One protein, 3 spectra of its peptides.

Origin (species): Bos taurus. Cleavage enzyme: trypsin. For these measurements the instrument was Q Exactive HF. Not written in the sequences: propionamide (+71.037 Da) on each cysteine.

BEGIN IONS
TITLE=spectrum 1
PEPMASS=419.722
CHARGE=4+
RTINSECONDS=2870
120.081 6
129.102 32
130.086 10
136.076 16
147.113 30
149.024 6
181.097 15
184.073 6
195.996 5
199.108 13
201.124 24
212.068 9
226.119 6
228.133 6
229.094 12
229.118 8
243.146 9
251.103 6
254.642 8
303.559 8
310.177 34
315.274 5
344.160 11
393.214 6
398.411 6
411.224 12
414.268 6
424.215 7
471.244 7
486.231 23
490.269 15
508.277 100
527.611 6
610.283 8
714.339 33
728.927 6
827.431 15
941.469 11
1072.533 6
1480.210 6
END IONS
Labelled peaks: {"147.11": "y1 +K", "310.18": "y2 +Y", "411.22": "y3 +T", "508.28": "y4 +P", "254.64": "y4^2", "243.15": "b2 +NK", "486.23": "b4 +QD", "714.34": "b6 +LD", "827.43": "b7 +I", "941.47": "b8 +N", "471.24": "b8^2", "129.10": "y1-H2O", "130.09": "y1-NH3", "393.21": "y3-H2O", "490.27": "y4-H2O", "226.12": "b2-NH3", "181.10": "PT-H2O internal", "199.11": "PT internal", "201.12": "DL-CO internal", "228.13": "IN internal", "229.09": "NN internal", "229.12": "DL internal", "136.08": "imm(Y)"}
Candidates:
1) NKQDLDINNIPTYK [0.99]

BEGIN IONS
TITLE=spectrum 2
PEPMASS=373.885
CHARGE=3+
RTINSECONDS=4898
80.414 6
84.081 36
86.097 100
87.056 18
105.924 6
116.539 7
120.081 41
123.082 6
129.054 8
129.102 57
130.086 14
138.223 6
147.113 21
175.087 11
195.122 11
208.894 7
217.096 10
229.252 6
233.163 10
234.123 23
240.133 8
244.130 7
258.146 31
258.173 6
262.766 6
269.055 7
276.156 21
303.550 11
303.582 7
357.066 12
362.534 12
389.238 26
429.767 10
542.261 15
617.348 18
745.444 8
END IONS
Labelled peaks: {"147.11": "y1 +K", "276.16": "y2 +E", "389.24": "y3 +L", "195.12": "y3^2", "617.35": "y5 +DL", "745.44": "y6 +K", "429.77": "y7^2 +L", "129.10": "y1-H2O", "130.09": "y1-NH3", "258.15": "y2-H2O", "87.06": "a1", "234.12": "a2", "244.13": "KD internal", "84.08": "imm(K-NH3)", "86.10": "imm(L/I)", "120.08": "imm(F)"}
Candidates:
1) NFLKDLLEK [0.99]

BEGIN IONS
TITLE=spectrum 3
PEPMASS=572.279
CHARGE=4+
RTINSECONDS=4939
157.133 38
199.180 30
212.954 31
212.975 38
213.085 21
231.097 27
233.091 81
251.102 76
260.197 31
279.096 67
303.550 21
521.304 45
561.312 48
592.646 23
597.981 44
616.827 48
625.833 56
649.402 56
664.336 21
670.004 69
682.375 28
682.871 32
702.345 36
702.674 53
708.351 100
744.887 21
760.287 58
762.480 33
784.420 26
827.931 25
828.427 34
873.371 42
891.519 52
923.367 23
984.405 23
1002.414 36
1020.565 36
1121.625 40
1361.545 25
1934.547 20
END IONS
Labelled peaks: {"260.20": "y2 +LK", "521.30": "y4 +NF", "649.40": "y5 +K", "762.48": "y6 +L", "891.52": "y7 +E", "1020.57": "y8 +E", "1121.63": "y9 +T", "561.31": "y9^2", "625.83": "y10^2 +E", "682.38": "y11^2 +I", "784.42": "y13^2 +GF", "827.93": "y14^2 +S", "597.98": "y15^3 +H", "670.00": "y17^3 +TD", "708.35": "y18^3 +D", "279.10": "b2 +YD", "923.37": "b8", "616.83": "y10-H2O^2", "251.10": "a2", "213.09": "ET-H2O internal", "231.10": "ET internal", "682.87": "y11^2 13C", "828.43": "y14^2 13C"}
Candidates:
1) YDTDHSGFIETEELKNFLK [0.99]

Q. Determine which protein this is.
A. Calbindin (CALB1, P04467).

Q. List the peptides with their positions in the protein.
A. YDTDHSGFIETEELKNFLK (110-128), NFLKDLLEK (125-133), NKQDLDINNIPTYK (222-235).

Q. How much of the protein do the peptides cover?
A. Sequence coverage is 15% (38 of 261 residues).